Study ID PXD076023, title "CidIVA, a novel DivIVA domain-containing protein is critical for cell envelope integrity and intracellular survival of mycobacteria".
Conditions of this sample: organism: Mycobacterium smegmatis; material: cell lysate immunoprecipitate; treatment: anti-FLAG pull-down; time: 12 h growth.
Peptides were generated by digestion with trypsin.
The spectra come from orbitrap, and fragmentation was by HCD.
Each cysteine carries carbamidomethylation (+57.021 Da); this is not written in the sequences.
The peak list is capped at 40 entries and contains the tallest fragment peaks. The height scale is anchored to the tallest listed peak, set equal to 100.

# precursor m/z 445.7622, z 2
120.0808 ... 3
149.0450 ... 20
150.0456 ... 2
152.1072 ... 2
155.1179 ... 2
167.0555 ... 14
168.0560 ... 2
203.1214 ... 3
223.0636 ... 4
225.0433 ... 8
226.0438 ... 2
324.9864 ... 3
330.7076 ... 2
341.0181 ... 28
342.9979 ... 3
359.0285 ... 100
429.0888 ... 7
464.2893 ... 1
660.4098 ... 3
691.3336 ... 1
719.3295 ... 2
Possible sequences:
  VMPVFAVK	very likely, 90%
Elemental formula: C43H71N9O9S
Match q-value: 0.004
Measured neutral mass: 889.510 Da
Stretches of unproven order: V1-M2, P3-V4, F5-K8
Identified fragments:
203.1214: a2
660.4098: y6
120.0808: imm F
330.7076: y6^2
464.2893: y4